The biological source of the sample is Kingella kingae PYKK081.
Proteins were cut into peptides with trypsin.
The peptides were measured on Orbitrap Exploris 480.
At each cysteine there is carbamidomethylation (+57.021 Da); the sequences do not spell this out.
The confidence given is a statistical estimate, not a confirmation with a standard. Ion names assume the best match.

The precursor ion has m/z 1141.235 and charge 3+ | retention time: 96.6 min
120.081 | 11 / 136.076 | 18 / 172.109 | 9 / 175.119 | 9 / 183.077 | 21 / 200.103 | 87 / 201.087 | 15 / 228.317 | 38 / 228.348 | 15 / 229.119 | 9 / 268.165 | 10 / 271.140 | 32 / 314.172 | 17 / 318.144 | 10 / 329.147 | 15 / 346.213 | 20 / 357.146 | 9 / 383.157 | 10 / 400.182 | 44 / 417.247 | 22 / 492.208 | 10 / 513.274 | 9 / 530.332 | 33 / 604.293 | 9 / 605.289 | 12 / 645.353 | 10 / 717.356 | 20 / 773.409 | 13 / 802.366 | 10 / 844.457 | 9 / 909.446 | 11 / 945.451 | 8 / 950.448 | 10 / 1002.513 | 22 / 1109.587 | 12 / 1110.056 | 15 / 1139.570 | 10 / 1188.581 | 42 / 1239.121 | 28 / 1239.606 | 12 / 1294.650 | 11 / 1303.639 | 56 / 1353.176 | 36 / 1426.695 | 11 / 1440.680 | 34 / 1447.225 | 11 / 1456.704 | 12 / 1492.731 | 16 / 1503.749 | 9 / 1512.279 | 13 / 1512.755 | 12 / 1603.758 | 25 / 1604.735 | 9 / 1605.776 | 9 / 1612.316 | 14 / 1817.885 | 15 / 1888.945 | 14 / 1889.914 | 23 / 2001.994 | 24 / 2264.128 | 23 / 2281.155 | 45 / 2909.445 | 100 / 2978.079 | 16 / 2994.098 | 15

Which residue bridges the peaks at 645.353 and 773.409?
Subtraction gives 128.056, which matches the residue mass of glutamine (Q) (128.059).

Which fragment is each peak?
346.213 [y3 +QAK]; 417.247 [y4 +A]; 530.332 [y5 +I]; 645.353 [y6 +D]; 773.409 [y7 +Q]; 844.457 [y8 +A]; 1002.513 [y10 +GT]; 1188.581 [y12 +GE]; 1440.680 [y14 +HD]; 1603.758 [y15 +Y]; 802.366 [y15++]; 1817.885 [y17 +TL]; 909.446 [y17++]; 2001.994 [y19 +LA]; 1139.570 [y21++ +YI]; 1303.639 [y24++ +EAQ]; 1353.176 [y25++ +V]; 1426.695 [y26++ +F]; 2909.445 [y27 +G]; 200.103 [b2 +AQ]; 271.140 [b3 +A]; 400.182 [b4 +E]; 513.274 [b5 +L]; 717.356 [b7 +GF]; 945.451 [b9 +VE]; 1239.121 [b23++]; 314.172 [y6-H2O++]; 1294.650 [y24-H2O++]; 183.077 [b2-NH3]; 383.157 [b4-NH3]; 172.109 [a2]; 201.087 [int(AE)]; 229.119 [int(VE)]; 329.147 [int(QAE)]; 492.208 [int(EAQY)]; 120.081 [imm F]; 136.076 [imm Y]

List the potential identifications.
AQAELGFVEAQYILATLYHDGEGTAQDIAQAK, probability 99%

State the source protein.
Sel1 repeat (NCTC10529_00738, A0AAX2J349), residues 56 to 87.

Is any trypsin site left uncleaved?
Missed cleavages: none.